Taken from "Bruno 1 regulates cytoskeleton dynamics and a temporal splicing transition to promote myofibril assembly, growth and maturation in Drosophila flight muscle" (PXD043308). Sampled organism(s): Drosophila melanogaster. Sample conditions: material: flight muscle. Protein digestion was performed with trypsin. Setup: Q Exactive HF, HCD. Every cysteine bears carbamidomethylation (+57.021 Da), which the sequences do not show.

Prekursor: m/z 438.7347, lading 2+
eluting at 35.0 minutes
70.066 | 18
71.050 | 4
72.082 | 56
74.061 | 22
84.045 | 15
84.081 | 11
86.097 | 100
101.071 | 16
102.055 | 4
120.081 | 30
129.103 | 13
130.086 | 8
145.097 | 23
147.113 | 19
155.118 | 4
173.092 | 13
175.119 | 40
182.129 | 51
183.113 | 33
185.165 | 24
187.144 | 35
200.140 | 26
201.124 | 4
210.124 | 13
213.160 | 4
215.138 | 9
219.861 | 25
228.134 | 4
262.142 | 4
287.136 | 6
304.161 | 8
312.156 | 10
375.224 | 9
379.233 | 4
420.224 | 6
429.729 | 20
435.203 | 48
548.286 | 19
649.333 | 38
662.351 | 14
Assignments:
* 86.097 = L/I immonium
* 72.082 = V immonium
* 435.203 = y3
* 175.119 = y1
* 649.333 = y5
* 187.144 = TI-CO internal
* 183.113 = VT-H2O internal
* 200.140 = a2
* 74.061 = T immonium
* 429.729 = p-H2O++
* 548.286 = y4
* 101.071 = a1
* 84.045 = E-H2O immonium
* 210.124 = b2-H2O
* 312.156 = b3-NH3
* 215.138 = TI internal
* 304.161 = y2
* 287.136 = y2-NH3
* 102.055 = E immonium
* 201.124 = VT internal
* 228.134 = b2
First choice: QVTIMER (high, 99%)
Modifications: none; Formula: C36H65N11O12S; Precursor error: +1.5 ppm; Intensity explained: 65%; Bonds covered: 5 of 6; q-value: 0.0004; Measured neutral mass: 875.455 Da; Residues whose order the peaks leave open: Q1-V2